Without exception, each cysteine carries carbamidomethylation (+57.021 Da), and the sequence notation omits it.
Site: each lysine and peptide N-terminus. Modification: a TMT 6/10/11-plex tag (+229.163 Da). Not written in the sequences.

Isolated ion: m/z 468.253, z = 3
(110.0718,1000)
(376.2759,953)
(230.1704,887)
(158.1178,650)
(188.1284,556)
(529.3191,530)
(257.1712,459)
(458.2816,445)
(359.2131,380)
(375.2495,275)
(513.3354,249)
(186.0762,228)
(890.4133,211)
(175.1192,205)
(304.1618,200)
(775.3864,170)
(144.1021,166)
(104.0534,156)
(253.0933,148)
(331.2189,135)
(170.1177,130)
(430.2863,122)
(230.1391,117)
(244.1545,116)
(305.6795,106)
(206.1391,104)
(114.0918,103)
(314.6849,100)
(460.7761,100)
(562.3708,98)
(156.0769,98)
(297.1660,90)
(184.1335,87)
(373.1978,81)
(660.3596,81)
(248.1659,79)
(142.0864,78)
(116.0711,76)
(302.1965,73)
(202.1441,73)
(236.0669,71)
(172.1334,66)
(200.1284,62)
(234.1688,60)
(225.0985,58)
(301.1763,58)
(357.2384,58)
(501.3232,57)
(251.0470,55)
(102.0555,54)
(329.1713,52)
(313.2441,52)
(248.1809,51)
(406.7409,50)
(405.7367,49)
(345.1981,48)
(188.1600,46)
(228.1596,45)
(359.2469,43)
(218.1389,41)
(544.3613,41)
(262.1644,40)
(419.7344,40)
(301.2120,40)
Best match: EVAMDDHK (confidence 0.99)
Molecular formula: C54[13C]8H101N13[15N]2O19S
Calculated mass: 1401.7328 Da
Protein match: Sodium/potassium-transporting ATPase subunit alpha-2 (Atp1a2, Q6PIE5)
Species: Mus musculus
Matched peaks:
ion	m/z
H immonium	110.0718
y1	376.2759
cleaved tag	230.1704
b3	529.3191
y2^2+	257.1712
b2	458.2816
b1	359.2131
y2	513.3354
b6	890.4133
b5	775.3864
M immonium	104.0534
int DH	253.0933
a1	331.2189
a2	430.2863
y3-H2O^2+	305.6795
y3^2+	314.6849
b4	660.3596
int DH-CO	225.0985
a3	501.3232
E immonium	102.0555
y1-NH3	359.2469

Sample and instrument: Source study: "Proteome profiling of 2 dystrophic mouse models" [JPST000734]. The sample is from Mus musculus. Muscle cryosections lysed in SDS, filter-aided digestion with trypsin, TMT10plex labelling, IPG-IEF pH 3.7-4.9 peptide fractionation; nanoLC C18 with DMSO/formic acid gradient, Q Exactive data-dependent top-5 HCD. Conditions of this sample: strain: C57BL/6 background; material: tibialis anterior muscle; health: mixed: healthy and Duchenne muscular dystrophy models; time: 16 weeks of age; multiplexed genotypes: wild type, mdx, mdx52 (3 mice each); fraction: IEF fraction 47. Enzyme: trypsin. These are HCD spectra acquired on Q Exactive.